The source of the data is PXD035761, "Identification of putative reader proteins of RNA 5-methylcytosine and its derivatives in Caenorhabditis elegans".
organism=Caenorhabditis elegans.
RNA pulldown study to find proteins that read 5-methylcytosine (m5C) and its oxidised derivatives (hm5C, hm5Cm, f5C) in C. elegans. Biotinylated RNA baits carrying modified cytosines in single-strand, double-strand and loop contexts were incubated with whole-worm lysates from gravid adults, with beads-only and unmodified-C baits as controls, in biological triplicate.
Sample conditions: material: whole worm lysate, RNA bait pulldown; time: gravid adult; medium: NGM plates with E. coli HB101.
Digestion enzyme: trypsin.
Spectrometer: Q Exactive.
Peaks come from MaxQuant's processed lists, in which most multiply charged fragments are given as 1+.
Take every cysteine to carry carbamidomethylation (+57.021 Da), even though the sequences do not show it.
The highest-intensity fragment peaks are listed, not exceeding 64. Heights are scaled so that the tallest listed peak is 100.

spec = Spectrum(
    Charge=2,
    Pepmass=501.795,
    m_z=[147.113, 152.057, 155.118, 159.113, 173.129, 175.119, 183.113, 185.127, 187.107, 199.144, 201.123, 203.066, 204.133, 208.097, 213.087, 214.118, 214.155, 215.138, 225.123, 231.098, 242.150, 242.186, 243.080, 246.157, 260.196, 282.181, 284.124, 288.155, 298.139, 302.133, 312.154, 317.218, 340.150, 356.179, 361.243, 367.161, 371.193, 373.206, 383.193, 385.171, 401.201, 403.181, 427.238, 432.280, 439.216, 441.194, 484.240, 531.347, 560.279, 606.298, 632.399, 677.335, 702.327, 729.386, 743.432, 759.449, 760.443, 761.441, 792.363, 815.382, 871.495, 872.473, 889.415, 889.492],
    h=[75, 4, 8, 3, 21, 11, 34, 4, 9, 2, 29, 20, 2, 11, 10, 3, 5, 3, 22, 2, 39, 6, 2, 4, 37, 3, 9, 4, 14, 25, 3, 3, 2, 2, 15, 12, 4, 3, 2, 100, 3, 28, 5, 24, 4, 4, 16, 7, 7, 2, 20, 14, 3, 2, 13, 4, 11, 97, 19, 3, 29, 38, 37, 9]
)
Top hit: LQETVATLK
Match probability: 0.99
Mods: none
Elemental formula: C44H79N11O15
Monoisotopic mass: 1001.5757 Da
Protein: Myosin-2 (myo-2, P12845)
Organism: Caenorhabditis elegans
Annotated peaks: 147.113: y1, 173.129: int TV-CO, 183.113: int TV-H2O, 201.123: int TV, 213.087: int ET-H2O, 214.155: a2, 215.138: int TL, 225.123: b2-NH3, 231.098: int ET, 242.150: b2, 242.186: y2-H2O, 260.196: y2, 361.243: y3, 371.193: b3, 373.206: int TVAT, 401.201: int ETVA, 432.280: y4, 531.347: y5, 632.399: y6, 743.432: y7-H2O, 761.441: y7, 871.495: y8-H2O, 872.473: y8-NH3, 889.492: y8